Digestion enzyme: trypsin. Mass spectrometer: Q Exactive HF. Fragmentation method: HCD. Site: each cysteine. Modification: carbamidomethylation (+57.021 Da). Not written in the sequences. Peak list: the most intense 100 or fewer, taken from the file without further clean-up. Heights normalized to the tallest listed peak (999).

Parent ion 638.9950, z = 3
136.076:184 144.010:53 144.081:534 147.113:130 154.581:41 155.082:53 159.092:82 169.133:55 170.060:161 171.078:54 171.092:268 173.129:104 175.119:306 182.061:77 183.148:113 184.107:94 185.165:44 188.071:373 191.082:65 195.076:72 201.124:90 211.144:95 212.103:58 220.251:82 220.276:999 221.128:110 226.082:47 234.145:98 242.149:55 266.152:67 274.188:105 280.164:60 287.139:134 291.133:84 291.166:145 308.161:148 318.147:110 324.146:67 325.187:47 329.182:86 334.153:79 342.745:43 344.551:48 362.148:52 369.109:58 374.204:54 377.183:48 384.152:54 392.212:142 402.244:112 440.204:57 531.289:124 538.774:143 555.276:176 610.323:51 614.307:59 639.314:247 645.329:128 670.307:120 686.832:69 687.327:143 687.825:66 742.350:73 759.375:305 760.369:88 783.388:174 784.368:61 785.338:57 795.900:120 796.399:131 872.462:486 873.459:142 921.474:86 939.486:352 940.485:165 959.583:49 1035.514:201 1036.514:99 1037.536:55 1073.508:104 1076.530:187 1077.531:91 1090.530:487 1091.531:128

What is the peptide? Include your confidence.
1. NPLSIQWHGVLDYTGSK: very strong

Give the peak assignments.
136.076 [immonium Y] | 147.113 [y1] | 159.092 [immonium W] | 184.107 [a2] | 195.076 [b2-NH3] | 212.103 [b2] | 234.145 [y2] | 291.166 [y3] | 308.161 [b3-NH3] | 325.187 [b3] | 329.182 [int SIQ] | 374.204 [y4-H2O] | 392.212 [y4] | 538.774 [y10 2+] | 555.276 [y5] | 670.307 [y6] | 686.832 [y12-H2O 2+] | 687.327 [y12-NH3 2+] | 687.825 [y12-NH3 2+ isotope] | 783.388 [y7] | 795.900 [y14 2+] | 796.399 [y14 2+ isotope] | 921.474 [y9-H2O] | 939.486 [y9] | 940.485 [y9 isotope] | 1076.530 [y10] | 1077.531 [y10 isotope]

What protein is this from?
Rhoptry neck protein RON8 (TGVEG_306060, A0A125YRV5), residues 630 to 646; it is shared, with other genes numbering 1.

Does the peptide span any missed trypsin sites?
The peptide contains none.

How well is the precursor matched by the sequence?
Expected m/z 638.9951; deviation -0.2 ppm.